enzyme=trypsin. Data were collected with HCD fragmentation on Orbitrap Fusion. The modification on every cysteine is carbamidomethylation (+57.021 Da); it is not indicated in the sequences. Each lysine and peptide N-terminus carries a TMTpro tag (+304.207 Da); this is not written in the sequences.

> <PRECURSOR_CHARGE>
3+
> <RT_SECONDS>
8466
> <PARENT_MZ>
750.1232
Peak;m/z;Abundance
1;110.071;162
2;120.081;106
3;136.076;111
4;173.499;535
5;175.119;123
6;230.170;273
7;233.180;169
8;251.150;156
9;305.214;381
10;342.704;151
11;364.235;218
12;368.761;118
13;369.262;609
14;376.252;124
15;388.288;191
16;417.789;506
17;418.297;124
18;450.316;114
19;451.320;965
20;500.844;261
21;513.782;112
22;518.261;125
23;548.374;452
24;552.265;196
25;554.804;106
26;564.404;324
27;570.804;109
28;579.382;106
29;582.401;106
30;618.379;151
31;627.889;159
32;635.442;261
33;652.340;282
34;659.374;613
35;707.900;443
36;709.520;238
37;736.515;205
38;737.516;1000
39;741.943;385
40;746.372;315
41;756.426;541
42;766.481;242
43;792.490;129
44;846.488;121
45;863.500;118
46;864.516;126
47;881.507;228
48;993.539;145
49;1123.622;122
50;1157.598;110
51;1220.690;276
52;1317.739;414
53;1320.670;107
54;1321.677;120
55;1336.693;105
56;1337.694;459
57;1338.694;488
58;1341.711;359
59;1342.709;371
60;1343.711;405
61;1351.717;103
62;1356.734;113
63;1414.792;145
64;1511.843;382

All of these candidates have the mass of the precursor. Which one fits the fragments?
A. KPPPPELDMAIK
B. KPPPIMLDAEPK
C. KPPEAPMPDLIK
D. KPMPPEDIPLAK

Answer: A (KPPPPELDMAIK).

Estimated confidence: very strong
Interpreted peaks: 737.516 = b1; 451.320 = y1; 659.374 = y9^2; 369.262 = b1^2; 756.426 = y11^2; 417.789 = b2^2; 707.900 = y10^2; 1317.739 = y9; 741.943 = b8^2; 1511.843 = y11; 305.214 = whole tag; 564.404 = y2; 1220.690 = y8; 635.442 = y3; 766.481 = y4; 709.520 = a1; 881.507 = y5; 552.265 = int(PPELD); 627.889 = b6^2; 1414.792 = y10; 518.261 = int(PPPPE); 863.500 = y5-H2O